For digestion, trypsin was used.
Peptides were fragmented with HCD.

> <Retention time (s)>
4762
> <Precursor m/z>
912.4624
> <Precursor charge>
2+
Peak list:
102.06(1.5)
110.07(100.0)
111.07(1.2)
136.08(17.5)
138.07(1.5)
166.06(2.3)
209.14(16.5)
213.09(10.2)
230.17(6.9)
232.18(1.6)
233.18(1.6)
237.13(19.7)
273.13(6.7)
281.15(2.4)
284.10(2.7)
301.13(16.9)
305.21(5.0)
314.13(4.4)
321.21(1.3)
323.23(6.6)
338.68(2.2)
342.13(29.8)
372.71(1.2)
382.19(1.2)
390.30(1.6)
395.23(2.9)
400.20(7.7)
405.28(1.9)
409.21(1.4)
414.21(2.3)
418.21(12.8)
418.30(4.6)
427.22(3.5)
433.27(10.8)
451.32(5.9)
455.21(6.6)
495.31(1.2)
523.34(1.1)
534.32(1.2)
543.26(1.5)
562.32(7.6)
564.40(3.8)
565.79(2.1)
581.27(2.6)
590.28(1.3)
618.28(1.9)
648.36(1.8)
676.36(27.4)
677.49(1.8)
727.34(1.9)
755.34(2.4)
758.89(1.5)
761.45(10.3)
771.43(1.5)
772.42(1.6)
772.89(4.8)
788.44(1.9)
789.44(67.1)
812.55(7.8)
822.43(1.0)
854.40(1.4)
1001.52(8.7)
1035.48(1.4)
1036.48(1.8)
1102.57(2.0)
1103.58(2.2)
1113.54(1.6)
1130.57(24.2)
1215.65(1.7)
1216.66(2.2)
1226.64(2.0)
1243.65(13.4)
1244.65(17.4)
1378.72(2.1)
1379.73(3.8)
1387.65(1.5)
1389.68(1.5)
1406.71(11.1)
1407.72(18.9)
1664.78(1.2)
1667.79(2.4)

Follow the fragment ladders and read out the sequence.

From precursor m/z 912.4624 and charge 2+, the neutral mass comes to 1822.910 Da.

Stepping through the y ions from the C-terminus, beginning from water plus a proton (19.018):
y2 281.15: +262.13 = a gap consistent with V + Y
y3 418.21: +137.06 = H
y4 581.27: +163.06 = Y
y? 1035.48: +454.21 = a stretch of undetermined residues
Spacing between the final y ion and MH+: 788.44 = a stretch of undetermined residues

Beginning at a proton (1.007), read the b ions from the N-terminus:
b1 433.27: +432.26 = Q with the terminal +304.21
b2 562.32: +129.05 = E
b3 676.36: +114.04 = N
b4 789.44: +113.08 = L/I
b6 1001.52: +212.08 = a gap consistent with D + P
b7 1130.57: +129.05 = E
b8 1243.65: +113.08 = L/I
b9 1406.71: +163.06 = Y
The last b ion falls 399.20 short of MH+ minus water, which corresponds to a stretch of undetermined residues

Together the steps give (+304.21)-QENL[212.08]ELYH[262.13], with each open stretch written as its mass. Any L could be I.

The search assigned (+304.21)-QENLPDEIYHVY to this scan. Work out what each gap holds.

Gap 212.08 -> PD (212.080)
Gap 262.13 -> VY (262.132)
Total: 1822.906 Da calculated, 1822.910 Da from the precursor.

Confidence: 99%
Assignments: 102.06 [imm(E)] | 110.07 [imm(H)] | 136.08 [imm(Y)] | 209.14 [internal-HV-CO] | 213.09 [internal-PD] | 237.13 [internal-HV] | 273.13 [internal-YH-CO] | 281.15 [y2] | 301.13 [internal-YH] | 305.21 [intact tag] | 342.13 [internal-PDE] | 400.20 [y3-H2O] | 405.28 [a1] | 414.21 [internal-IYH] | 418.21 [y3] | 433.27 [b1] | 455.21 [internal-LPDE] | 534.32 [a2] | 543.26 [internal-EIYH] | 562.32 [b2] | 581.27 [y4] | 618.28 [internal-PDEIY] | 648.36 [a3] | 676.36 [b3] | 755.34 [internal-PDEIYH] | 761.45 [a4] | 771.43 [b4-H2O] | 772.42 [b4-NH3] | 789.44 [b4] | 1001.52 [b6] | 1035.48 [y8] | 1036.48 [y8 13C] | 1102.57 [a7] | 1103.58 [a7 13C] | 1113.54 [b7-NH3] | 1130.57 [b7] | 1215.65 [a8] | 1216.66 [a8 13C] | 1243.65 [b8] | 1244.65 [b8 13C] | 1378.72 [a9] | 1389.68 [b9-NH3] | 1406.71 [b9] | 1407.72 [b9 13C]